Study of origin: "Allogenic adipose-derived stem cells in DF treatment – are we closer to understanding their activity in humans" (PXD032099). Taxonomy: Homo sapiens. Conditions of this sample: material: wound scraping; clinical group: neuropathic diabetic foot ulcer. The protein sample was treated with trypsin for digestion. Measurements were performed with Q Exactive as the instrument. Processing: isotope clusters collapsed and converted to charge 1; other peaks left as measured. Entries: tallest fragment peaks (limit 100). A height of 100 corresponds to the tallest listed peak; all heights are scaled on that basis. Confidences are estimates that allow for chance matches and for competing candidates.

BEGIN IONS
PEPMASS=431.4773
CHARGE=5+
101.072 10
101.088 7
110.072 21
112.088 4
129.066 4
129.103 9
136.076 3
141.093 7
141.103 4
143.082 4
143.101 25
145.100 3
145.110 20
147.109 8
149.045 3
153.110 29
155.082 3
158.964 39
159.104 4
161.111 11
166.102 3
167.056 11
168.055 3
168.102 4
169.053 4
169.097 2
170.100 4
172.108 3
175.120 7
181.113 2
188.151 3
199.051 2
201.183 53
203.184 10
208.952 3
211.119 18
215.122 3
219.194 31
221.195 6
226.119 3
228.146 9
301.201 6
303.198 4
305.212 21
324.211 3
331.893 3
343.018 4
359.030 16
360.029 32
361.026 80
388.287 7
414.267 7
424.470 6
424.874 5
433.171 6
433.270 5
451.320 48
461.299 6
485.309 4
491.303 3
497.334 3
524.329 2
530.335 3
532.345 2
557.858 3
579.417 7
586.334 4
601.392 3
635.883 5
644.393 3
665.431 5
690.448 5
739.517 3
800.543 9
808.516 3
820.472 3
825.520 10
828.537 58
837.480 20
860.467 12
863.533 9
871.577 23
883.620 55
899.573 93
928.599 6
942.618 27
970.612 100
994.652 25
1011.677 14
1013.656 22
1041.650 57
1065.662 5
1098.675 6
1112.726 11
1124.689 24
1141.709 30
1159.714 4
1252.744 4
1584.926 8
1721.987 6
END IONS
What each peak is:
  451.320 y1 +K(itraq8)
  883.620 y2 +K(itraq8)
  1011.677 y3 +Q
  1112.726 y4 +T
  228.146 b2 +AR
  828.537 b5 +PAK(itraq8)
  899.573 b6 +A
  970.612 b7 +A
  324.211 b7(3+)
  1041.650 b8 +A
  635.883 b10(2+) +TQ
  994.652 y3-NH3
  211.119 b2-NH3
  1124.689 b9-H2O
  1252.744 b10-H2O
  800.543 a5
  871.577 a6
  942.618 a7
  1013.656 a8
  101.072 imm Q
  112.088 imm R-NH3
  305.212 tag ion
First choice: ARPAK(itraq8)AAATQK(itraq8)K(itraq8)
Conf.: 99%
Mass error: -3.3 ppm | Bond coverage: 8 of 11 | Protein match: Fibrinogen beta chain (FGB, P02675) | Precursor neutral mass: 2152.350 Da